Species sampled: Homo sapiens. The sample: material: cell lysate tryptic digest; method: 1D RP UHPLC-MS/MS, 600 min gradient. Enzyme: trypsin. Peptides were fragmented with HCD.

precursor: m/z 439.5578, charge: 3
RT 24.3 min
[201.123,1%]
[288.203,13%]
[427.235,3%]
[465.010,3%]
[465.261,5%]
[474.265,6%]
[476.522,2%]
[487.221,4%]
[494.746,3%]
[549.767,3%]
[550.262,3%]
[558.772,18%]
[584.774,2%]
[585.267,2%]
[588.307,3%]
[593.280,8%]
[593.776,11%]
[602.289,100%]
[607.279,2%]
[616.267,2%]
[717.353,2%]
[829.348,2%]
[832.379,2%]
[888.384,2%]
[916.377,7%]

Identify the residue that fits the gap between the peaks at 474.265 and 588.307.
The separation is 114.042, consistent with asparagine (N) at residue mass 114.043.

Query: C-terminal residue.
Arginine (R)

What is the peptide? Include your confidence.
ISQRDENGELR
Certainty: 99%

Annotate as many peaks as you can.
201.12: b2; 288.20: y2; 474.27: y4; 487.22: SQRD internal; 494.75: y8++; 549.77: y9-H2O++; 550.26: y9-NH3++; 558.77: y9++; 588.31: y5; 593.28: y10-H2O++; 593.78: y10-NH3++; 602.29: y10++; 717.35: y6; 832.38: y7